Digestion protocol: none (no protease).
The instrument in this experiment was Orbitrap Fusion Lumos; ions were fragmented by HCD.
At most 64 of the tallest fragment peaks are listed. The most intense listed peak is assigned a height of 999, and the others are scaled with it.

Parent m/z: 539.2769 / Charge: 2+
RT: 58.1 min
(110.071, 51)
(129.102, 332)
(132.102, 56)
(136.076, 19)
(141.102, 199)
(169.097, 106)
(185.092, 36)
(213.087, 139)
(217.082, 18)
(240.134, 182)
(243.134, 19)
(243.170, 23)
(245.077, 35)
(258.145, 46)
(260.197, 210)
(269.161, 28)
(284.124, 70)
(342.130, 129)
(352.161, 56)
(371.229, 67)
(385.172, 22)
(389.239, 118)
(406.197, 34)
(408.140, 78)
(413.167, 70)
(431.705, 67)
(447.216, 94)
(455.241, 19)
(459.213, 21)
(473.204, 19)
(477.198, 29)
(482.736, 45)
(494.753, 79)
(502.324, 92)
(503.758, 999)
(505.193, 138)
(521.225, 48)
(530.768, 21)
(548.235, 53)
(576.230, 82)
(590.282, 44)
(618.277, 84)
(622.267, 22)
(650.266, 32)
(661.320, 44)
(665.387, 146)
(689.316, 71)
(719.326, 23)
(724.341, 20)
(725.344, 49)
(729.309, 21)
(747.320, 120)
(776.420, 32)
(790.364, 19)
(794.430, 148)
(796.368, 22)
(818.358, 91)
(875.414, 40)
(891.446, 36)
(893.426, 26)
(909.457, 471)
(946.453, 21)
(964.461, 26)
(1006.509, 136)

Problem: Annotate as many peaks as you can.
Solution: 132.10 = y1 | 136.08 = immonium Y | 141.10 = a2 | 169.10 = b2 | 185.09 = int PD-CO | 213.09 = int PD | 217.08 = int DE-CO | 240.13 = int EK-H2O | 243.13 = int IE | 243.17 = y2-NH3 | 245.08 = int DE | 258.15 = int EK | 260.20 = y2 | 284.12 = b3 | 342.13 = int PDE | 371.23 = y3-H2O | 385.17 = a4 | 389.24 = y3 | 406.20 = int EYI | 408.14 = int DEY | 413.17 = b4 | 494.75 = y8-H2O^2 | 502.32 = y4 | 503.76 = y8^2 | 505.19 = int PDEY | 521.23 = int DEYI | 530.77 = prec-NH3^2 | 548.24 = a5 | 576.23 = b5 | 618.28 = int PDEYI | 661.32 = a6 | 665.39 = y5 | 689.32 = b6 | 747.32 = int PDEYIE | 776.42 = y6-H2O | 790.36 = a7 | 794.43 = y6 | 818.36 = b7 | 891.45 = y7-H2O | 909.46 = y7 | 946.45 = b8 | 1006.51 = y8

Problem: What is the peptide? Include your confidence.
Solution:
#1 APDEYIEKL (confident)

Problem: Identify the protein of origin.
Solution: Phenylalanine-4-hydroxylase (PAH, P00439), residues 313 to 321.

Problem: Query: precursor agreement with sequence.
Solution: A theoretical m/z of 539.2768 puts the error at +0.2 ppm.

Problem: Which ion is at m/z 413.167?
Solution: The peak at m/z 413.167 is assigned to b4, which represents the first 4 residues (APDE), charge 1+.